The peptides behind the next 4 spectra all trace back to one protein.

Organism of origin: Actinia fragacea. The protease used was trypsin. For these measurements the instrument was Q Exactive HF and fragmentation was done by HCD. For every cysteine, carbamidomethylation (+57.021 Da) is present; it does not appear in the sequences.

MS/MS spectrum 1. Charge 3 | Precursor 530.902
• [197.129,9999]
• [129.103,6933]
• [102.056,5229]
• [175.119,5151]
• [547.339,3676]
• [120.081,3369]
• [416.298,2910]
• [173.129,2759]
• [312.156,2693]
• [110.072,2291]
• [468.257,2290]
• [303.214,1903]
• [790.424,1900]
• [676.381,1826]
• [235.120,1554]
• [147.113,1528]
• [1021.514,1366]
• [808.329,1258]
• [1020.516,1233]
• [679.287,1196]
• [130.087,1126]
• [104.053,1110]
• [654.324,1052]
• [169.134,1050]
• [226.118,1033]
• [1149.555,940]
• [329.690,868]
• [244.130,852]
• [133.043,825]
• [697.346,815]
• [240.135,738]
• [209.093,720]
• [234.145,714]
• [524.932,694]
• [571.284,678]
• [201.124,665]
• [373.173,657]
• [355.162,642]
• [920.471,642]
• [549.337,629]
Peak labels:
ion	m/z
imm. E	102.06
imm. M	104.05
imm. H	110.07
imm. F	120.08
y1-H2O	129.10
y1-NH3	130.09
y1	147.11
y4-NH3++	226.12
y2	234.15
y4	468.26
y6	654.32
b5	679.29
b6	808.33
Best candidate: FMRDEEEGEPHSK - 0.99

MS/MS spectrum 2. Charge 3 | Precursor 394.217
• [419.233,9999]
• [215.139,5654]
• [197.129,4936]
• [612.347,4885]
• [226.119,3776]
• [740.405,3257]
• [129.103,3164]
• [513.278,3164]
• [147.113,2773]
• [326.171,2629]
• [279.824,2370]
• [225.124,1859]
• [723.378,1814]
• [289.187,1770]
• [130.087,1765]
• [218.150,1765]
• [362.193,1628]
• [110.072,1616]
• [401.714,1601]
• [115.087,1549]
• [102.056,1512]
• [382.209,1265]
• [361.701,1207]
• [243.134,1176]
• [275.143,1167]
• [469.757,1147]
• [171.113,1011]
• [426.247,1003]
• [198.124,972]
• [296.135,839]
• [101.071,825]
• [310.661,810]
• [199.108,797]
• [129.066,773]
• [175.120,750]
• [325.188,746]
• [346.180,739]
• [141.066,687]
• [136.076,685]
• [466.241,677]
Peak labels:
ion	m/z
imm. Q	101.07
a1	102.06
imm. H	110.07
y1-H2O	129.10
y1-NH3	130.09
y1	147.11
internal-TP-CO	171.11
internal-PQ-CO	198.12
internal-TP	199.11
a2	215.14
y2	218.15
b2-H2O	225.12
internal-PQ	226.12
b2	243.13
y8+++	279.82
y3	289.19
internal-SHA	296.14
internal-PQV	325.19
b3-H2O	326.17
y7-H2O++	361.70
y7-NH3++	362.19
y8++	419.23
y4	426.25
y9++	469.76
y5	513.28
y6	612.35
y7-NH3	723.38
y7	740.41
Best candidate: ELTPQVSHAAK - 0.99

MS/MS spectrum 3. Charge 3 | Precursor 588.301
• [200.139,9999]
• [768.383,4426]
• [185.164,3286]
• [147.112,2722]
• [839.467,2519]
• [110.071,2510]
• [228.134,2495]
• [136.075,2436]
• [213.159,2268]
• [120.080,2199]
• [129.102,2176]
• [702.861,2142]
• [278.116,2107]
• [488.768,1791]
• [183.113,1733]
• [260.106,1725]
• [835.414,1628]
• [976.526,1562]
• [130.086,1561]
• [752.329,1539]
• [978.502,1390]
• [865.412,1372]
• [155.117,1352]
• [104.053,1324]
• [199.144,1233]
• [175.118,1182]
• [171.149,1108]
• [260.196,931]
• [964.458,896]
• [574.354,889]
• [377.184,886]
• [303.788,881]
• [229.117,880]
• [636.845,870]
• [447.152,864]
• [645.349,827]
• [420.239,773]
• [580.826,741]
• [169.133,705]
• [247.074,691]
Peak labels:
ion	m/z
imm. M	104.05
imm. H	110.07
y1-H2O	129.10
y1-NH3	130.09
y1	147.11
a2	200.14
b2	228.13
internal-MD	247.07
y2	260.20
y8++	420.24
internal-MDEA	447.15
y9++	488.77
y6	574.35
y11++	580.83
y12++	645.35
y13++	702.86
y14++	768.38
y8	839.47
y9	976.53
Best candidate: NLMDEAIHHQGISGIK - 0.99

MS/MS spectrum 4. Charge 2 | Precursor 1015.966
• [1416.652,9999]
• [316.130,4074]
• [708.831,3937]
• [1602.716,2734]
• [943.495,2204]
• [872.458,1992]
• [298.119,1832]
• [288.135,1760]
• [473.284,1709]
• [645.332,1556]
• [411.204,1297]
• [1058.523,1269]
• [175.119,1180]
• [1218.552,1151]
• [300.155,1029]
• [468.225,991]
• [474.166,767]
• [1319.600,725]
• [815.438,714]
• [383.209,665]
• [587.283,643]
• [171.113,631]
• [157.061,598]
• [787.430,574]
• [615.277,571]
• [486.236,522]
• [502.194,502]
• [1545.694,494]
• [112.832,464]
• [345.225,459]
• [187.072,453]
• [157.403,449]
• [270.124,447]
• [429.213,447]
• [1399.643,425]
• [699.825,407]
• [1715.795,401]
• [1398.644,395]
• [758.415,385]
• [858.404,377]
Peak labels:
ion	m/z
internal-IG	171.11
y1	175.12
internal-GE	187.07
a2	288.14
b2-H2O	298.12
internal-IGE	300.16
b2	316.13
y3	345.23
b3-H2O	411.20
b3	429.21
b4-H2O	468.23
y4	473.28
internal-PTCD	474.17
b4	486.24
a5	587.28
b5	615.28
y6	645.33
y14-H2O++	699.83
y14++	708.83
y7	758.42
y8	815.44
y17++	858.40
y9	872.46
y10	943.50
y11	1058.52
y12	1218.55
y13	1319.60
y14-H2O	1398.64
y14-H2O iso1	1399.64
y14	1416.65
y15	1545.69
y16	1602.72
y17	1715.80
Best candidate: EWIGEPTCDAGGLGDQAVR - 0.99

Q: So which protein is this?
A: Vinculin (LOC116293823, A0A6P8HPZ5, Actinia tenebrosa).

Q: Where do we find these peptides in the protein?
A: EWIGEPTCDAGGLGDQAVR (278-296), NLMDEAIHHQGISGIK (361-376), ELTPQVSHAAK (560-570), FMRDEEEGEPHSK (841-853).

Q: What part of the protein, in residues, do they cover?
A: The covered part amounts to 59 of 970 residues (6%).